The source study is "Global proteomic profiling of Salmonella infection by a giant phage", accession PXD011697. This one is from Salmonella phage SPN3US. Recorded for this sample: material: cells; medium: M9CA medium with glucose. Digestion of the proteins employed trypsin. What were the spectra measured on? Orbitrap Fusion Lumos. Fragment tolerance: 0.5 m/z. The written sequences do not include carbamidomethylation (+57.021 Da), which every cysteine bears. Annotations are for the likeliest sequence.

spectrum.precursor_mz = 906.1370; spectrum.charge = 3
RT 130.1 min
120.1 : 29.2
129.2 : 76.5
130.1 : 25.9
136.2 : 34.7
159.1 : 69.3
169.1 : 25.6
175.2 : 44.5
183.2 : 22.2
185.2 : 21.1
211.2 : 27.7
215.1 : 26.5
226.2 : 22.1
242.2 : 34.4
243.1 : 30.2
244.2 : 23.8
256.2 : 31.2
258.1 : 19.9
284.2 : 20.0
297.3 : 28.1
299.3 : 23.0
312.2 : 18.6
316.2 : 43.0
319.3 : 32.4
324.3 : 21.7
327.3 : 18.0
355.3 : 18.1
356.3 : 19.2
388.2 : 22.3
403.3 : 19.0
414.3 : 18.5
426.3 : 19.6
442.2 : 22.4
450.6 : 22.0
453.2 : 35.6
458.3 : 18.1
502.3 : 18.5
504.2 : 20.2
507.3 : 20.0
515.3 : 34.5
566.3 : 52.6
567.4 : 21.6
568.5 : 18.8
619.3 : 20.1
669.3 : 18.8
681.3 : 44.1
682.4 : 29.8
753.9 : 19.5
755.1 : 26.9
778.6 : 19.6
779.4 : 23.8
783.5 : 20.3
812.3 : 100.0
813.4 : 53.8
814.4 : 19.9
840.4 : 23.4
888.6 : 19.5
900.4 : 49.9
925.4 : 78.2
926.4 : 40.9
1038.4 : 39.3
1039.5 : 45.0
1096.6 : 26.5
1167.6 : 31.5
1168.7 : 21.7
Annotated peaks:
y1+ +R	175.2
y3+ +ID	403.3
y4+ +Y	566.3
y5+ +D	681.3
y6+ +M	812.3
y7+ +L	925.4
y8+ +I	1038.4
y9+ +E	1167.6
b2+ +LK	242.2
b15++	840.4
b6-NH3+	619.3
precursor-H2O+++	900.4
Imm-Y	136.2
Imm-W	159.1
y4+ isotope	567.4
y6+ isotope	813.4
y7+ isotope	926.4
y9+ isotope	1168.7
Candidates:
1) LKPLLAANQVDEAWEILMDYIDR - 99%
PTMs: none
Elemental formula: C123H194N30O37S
Precursor mass error: -1.8 ppm
Bonds covered: 9 of 22
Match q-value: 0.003
Protein match: DNA-directed RNA polymerase (SPN3US_0034, G5DEC7)
Organism: Salmonella phage